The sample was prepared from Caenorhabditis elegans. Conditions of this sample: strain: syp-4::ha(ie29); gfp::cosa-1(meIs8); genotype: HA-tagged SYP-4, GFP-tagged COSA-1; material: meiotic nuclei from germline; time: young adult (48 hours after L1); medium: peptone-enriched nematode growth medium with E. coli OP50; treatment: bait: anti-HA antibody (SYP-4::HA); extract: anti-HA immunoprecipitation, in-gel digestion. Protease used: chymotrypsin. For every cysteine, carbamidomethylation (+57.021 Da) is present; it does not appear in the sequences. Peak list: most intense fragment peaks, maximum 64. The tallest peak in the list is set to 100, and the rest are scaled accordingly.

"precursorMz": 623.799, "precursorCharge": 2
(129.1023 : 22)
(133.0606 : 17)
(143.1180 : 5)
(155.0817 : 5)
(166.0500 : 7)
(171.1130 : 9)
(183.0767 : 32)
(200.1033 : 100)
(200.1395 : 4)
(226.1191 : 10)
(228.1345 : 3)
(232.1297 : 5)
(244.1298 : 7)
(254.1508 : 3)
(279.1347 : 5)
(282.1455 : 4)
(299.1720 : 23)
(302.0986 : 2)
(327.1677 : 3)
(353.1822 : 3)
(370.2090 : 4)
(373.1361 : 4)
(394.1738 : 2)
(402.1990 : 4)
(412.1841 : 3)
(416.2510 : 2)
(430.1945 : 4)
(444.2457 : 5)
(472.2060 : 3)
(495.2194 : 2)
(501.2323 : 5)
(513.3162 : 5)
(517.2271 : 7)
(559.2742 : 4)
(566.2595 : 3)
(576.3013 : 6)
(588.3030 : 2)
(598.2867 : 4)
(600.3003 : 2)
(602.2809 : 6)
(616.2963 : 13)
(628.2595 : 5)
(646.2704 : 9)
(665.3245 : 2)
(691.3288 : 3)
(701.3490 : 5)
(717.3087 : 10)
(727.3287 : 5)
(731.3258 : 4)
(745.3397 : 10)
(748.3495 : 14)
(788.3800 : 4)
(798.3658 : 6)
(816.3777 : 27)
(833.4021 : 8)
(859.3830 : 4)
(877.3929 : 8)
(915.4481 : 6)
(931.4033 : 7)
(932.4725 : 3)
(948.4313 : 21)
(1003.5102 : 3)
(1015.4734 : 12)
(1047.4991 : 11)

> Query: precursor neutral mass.
1245.583 Da, from (m/z − 1.00728) × 2.

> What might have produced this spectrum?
{"AQVAEGDKTDVN": "99%"}

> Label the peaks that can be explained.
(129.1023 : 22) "unknown"
(133.0606 : 17) "y1+"
(143.1180 : 5) "internal VA-CO"
(155.0817 : 5) "unknown"
(166.0500 : 7) "unknown"
(171.1130 : 9) "internal VA"
(183.0767 : 32) "b2-NH3+"
(200.1033 : 100) "b2+"
(200.1395 : 4) "internal QV-CO"
(226.1191 : 10) "unknown"
(228.1345 : 3) "internal QV"
(232.1297 : 5) "y2+"
(244.1298 : 7) "internal DK"
(254.1508 : 3) "unknown"
(279.1347 : 5) "unknown"
(282.1455 : 4) "b3-NH3+"
(299.1720 : 23) "b3+"
(302.0986 : 2) "internal EGD"
(327.1677 : 3) "unknown"
(353.1822 : 3) "b4-NH3+"
(370.2090 : 4) "b4+"
(373.1361 : 4) "internal AEGD"
(394.1738 : 2) "unknown"
(402.1990 : 4) "internal GDKT"
(412.1841 : 3) "unknown"
(416.2510 : 2) "unknown"
(430.1945 : 4) "y4-H2O+"
(444.2457 : 5) "internal KTDV"
(472.2060 : 3) "unknown"
(495.2194 : 2) "unknown"
(501.2323 : 5) "unknown"
(513.3162 : 5) "unknown"
(517.2271 : 7) "unknown"
(559.2742 : 4) "y5-NH3+"
(566.2595 : 3) "unknown"
(576.3013 : 6) "y5+"
(588.3030 : 2) "unknown"
(598.2867 : 4) "unknown"
(600.3003 : 2) "unknown"
(602.2809 : 6) "unknown"
(616.2963 : 13) "unknown"
(628.2595 : 5) "unknown"
(646.2704 : 9) "unknown"
(665.3245 : 2) "unknown"
(691.3288 : 3) "y6+"
(701.3490 : 5) "unknown"
(717.3087 : 10) "unknown"
(727.3287 : 5) "unknown"
(731.3258 : 4) "y7-NH3+"
(745.3397 : 10) "unknown"
(748.3495 : 14) "y7+"
(788.3800 : 4) "unknown"
(798.3658 : 6) "unknown"
(816.3777 : 27) "unknown"
(833.4021 : 8) "unknown"
(859.3830 : 4) "y8-H2O+"
(877.3929 : 8) "y8+"
(915.4481 : 6) "unknown"
(931.4033 : 7) "y9-NH3+"
(932.4725 : 3) "unknown"
(948.4313 : 21) "y9+"
(1003.5102 : 3) "unknown"
(1015.4734 : 12) "b10+"
(1047.4991 : 11) "y10+"

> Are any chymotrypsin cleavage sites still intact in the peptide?
The peptide contains none.

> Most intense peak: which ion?
mz=200.1033; ion=b2+; description=the first 2 residues (AQ), charge 1+